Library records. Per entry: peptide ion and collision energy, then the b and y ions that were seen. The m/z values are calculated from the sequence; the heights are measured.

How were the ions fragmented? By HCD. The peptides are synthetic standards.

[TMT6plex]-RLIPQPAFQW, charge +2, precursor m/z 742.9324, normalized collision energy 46
205.097; 13 y1+
333.156; 3 y2+
386.271; 56 b1+
419.279; 100 b5++
467.805; 39 b6++
499.355; 30 b2+
503.324; 21 b7++
612.439; 38 b3+
709.492; 13 b4+
837.551; 70 b5+
934.604; 5 b6+
1005.641; 9 b7+
1152.709; 2 b8+

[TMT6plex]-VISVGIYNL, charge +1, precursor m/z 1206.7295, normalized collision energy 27
329.239; 52 b1+
409.208; 8 y3+
442.323; 91 b2+
529.355; 70 b3+
628.423; 100 b4+
685.445; 64 b5+
798.529; 85 b6+
878.498; 7 y8+
961.592; 33 b7+
1075.635; 10 b8+

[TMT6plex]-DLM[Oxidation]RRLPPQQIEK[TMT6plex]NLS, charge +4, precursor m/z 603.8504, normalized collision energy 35
106.050; 2 y1+
219.134; 2 y2+
345.197; 19 b1+
408.908; 2 b8+++
410.242; 1 y5++
451.594; 5 b9+++
458.281; 3 b2+
459.263; 3 b5++
494.280; 14 b10+++
515.805; 3 b6++
531.975; 5 b11+++
564.331; 1 b7++
574.989; 8 b12+++
594.843; 2 y8++
603.362; 100 y13+++
643.369; 1 y9++
676.887; 4 b9++
690.068; 4 y15+++
690.435; 13 y4+
691.896; 6 y10++
694.075; 2 b13+++
732.089; 8 b14+++
740.916; 3 b10++
819.477; 13 y5+
826.488; 1 y12++
932.561; 5 y6+
1060.620; 2 y7+

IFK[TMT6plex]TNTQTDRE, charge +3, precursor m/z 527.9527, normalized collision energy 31
148.060; 4 y1+
261.160; 29 b2+
304.162; 17 y2+
309.712; 27 b3++
324.651; 2 y5++
360.236; 5 b4++
375.175; 5 y6++
417.258; 9 b5++
419.188; 10 y3+
467.782; 8 b6++
482.720; 3 y8++
520.236; 58 y4+
531.811; 2 b7++
618.418; 28 b3+
648.295; 66 y5+
661.349; 100 y9++
719.465; 8 b4+
734.883; 52 y10++
749.342; 85 y6+
833.508; 7 b5+
863.385; 22 y7+
964.433; 11 y8+

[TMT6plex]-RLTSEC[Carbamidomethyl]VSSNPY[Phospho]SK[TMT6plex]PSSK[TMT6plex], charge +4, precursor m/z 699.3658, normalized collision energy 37
324.200; 6 y4++
376.276; 11 y1+
408.742; 14 b5++
463.308; 9 y2+
477.926; 52 y8+++
488.758; 36 b6++
502.829; 9 y5++
538.292; 20 b7++
546.345; 13 y6++
550.340; 8 y3+
581.808; 30 b8++
625.324; 17 b9++
647.393; 58 y4+
660.328; 5 y13+++
682.346; 49 b10++
716.386; 100 y8++
716.690; 5 b14+++
773.408; 17 y9++
816.478; 4 b5+
816.924; 12 y10++
860.440; 22 y11++
909.974; 5 y12++
976.508; 6 b6+
1075.577; 4 b7+
1162.609; 5 b8+
1249.641; 5 b9+
1363.684; 10 b10+

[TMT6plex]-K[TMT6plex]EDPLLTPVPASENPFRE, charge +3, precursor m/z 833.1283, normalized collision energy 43
294.218; 2 b1++
358.739; 6 b2++
416.252; 100 b3++
464.779; 15 b4++
521.321; 26 b5++
523.749; 2 y9++
548.283; 7 y4+
577.863; 11 b6++
587.428; 3 b1+
628.387; 3 b7++
662.326; 8 y5+
716.471; 2 b2+
791.368; 1 y6+
831.498; 16 b3+
878.400; 5 y7+
928.550; 1 b4+
949.437; 5 y8+
1041.635; 4 b5+
1046.490; 18 y9+
1145.559; 2 y10+
1154.719; 2 b6+
1242.611; 11 y11+
1343.659; 2 y12+

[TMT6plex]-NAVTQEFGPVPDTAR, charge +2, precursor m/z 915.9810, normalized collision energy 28
344.213; 40 b1+
347.204; 100 y3+
415.250; 40 b2+
514.319; 60 b3+
559.283; 40 y5+
812.426; 20 y8+
872.468; 40 b6+
959.495; 40 y9+
1019.536; 20 b7+
1272.679; 20 b10+
1317.643; 20 y12+

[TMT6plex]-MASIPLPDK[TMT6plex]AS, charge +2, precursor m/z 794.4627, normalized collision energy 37
361.211; 24 b1+
432.248; 29 b2+
519.280; 100 b3+
534.345; 50 y3+
614.361; 18 y10++
632.364; 61 b4+
649.372; 3 y4+
706.423; 9 b9++
729.417; 8 b5+
741.941; 8 b10++
746.425; 87 y5+
842.501; 18 b6+
859.509; 8 y6+
956.561; 95 y7+
1054.580; 12 b8+
1069.646; 6 y8+
1156.677; 7 y9+
1227.715; 8 y10+

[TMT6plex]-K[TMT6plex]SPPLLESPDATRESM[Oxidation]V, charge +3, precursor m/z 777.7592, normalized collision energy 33
265.122; 3 y2+
294.218; 9 b1++
337.734; 34 b2++
352.154; 1 y3+
386.260; 9 b3++
434.786; 5 b4++
491.328; 100 b5++
511.235; 13 y9++
547.871; 73 b6++
554.751; 4 y10++
587.428; 12 b1+
612.392; 95 b7++
655.908; 61 b8++
674.460; 18 b2+
761.948; 31 b10++
809.382; 18 y7+
829.409; 8 y15++
847.990; 2 b12++
924.409; 5 y8+
981.650; 8 b5+
1021.462; 26 y9+
1034.078; 1 b15++
1094.734; 5 b6+
1108.494; 15 y10+
1223.776; 5 b7+
1237.536; 10 y11+
1310.808; 4 b8+
1350.621; 6 y12+
1463.705; 2 y13+